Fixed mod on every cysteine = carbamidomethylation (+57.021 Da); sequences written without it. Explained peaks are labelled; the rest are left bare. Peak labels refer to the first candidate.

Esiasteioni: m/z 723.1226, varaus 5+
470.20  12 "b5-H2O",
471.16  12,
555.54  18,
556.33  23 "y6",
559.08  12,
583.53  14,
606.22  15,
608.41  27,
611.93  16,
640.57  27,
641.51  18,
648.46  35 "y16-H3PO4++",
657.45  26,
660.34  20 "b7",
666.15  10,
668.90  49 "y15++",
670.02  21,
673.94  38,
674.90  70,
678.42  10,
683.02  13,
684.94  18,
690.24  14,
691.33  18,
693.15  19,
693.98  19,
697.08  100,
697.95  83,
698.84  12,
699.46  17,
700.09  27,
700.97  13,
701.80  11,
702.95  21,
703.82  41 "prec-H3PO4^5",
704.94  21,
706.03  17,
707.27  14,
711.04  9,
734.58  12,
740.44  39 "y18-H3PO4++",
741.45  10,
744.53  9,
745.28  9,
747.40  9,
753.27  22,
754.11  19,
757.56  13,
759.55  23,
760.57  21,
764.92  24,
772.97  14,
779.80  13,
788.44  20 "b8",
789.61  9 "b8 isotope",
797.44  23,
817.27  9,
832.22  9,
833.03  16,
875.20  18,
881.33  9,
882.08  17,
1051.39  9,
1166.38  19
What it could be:
1. [Acetyl]-AESSAATQSPSVSSSSSGAEPSALGGGGGS[Phospho]PGACPALGAK - 90%
Modifications: acetylation on the N-terminus and phosphorylation on S30
Calculated monoisotopic mass: 3610.5730 Da
Mass error: +1.0 ppm
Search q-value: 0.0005
Taxon: Mus musculus
Precursor neutral mass: 3610.577 Da
Order not fixed by the main ion series: A1-T7, S9-G25, G26-C34, P35-K40

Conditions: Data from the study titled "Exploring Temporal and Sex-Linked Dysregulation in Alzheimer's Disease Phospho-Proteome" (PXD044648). The specimen is from Mus musculus. Conditions of this sample: material: hippocampus; time: 9 months of age; extract: TiO2-enriched phosphopeptides. Proteolytic enzyme: trypsin. Acquisition details: instrument LTQ Orbitrap Elite, fragmentation CID. Low-resolution MS/MS; allow 0.5 m/z on fragment masses.